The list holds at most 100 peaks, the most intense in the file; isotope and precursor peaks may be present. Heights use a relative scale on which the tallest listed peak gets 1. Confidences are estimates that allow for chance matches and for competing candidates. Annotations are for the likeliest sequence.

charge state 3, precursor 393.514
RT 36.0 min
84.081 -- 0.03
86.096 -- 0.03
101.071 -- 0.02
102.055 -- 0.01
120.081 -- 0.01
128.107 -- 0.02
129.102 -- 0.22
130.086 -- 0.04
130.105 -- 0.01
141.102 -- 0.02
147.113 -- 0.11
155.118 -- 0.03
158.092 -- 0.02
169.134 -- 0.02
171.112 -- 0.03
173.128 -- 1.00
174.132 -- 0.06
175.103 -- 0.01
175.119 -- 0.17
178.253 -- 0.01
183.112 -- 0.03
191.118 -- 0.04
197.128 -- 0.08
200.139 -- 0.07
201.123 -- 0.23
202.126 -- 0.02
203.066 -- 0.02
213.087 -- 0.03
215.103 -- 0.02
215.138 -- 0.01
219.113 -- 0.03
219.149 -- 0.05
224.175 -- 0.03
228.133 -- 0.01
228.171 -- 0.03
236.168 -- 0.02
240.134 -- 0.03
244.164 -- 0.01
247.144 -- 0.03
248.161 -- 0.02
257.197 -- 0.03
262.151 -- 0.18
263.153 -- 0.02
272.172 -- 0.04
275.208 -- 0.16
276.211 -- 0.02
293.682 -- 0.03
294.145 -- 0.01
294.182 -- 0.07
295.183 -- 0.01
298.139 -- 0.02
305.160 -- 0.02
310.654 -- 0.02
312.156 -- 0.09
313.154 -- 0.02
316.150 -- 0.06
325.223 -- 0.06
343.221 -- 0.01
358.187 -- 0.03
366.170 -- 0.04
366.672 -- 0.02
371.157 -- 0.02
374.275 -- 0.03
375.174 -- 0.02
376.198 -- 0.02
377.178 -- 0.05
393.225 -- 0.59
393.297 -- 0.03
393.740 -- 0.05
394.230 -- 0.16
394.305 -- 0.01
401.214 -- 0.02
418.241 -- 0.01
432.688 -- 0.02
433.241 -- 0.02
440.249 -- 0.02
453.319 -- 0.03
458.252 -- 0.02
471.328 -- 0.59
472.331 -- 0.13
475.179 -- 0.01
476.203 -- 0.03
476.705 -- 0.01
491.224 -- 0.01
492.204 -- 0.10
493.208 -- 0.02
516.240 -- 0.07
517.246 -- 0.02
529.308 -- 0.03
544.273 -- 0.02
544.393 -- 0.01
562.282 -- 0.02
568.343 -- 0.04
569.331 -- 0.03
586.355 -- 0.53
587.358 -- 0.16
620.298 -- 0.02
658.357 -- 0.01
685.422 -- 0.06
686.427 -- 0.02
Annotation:
mz,ion
84.081,K-NH3 immonium
86.096,L/I immonium
102.055,E immonium
158.092,y1-NH3
175.119,y1
200.139,a2
228.133,b2
262.151,y2
263.153,y2 isotope
298.139,b3-NH3
310.654,y5²⁺
366.170,y6-H2O²⁺
366.672,y6-H2O²⁺ isotope
375.174,y6²⁺
377.178,y3
432.688,y7²⁺
475.179,y4-NH3
476.203,y8²⁺
476.705,y8²⁺ isotope
492.204,y4
493.208,y4 isotope
620.298,y5
Proposed peptide: NLSDEKN[+0.9840]DSR
How sure: 0.99
Other candidates: none
Mods: deamidation on N7
Molecular formula: C45H75N15O22
Theoretical neutral mass: 1177.5211 Da
Matched intensity: 14%
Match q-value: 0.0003
Precursor neutral mass: 1177.520 Da
Residues the ladder does not order: N1-L2

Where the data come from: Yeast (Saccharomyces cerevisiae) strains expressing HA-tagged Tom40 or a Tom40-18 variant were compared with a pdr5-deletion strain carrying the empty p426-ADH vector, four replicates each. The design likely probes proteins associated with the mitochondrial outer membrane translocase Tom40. Experimental condition: organism: Saccharomyces cerevisiae. Digestion protease: trypsin. Fragmentation by HCD.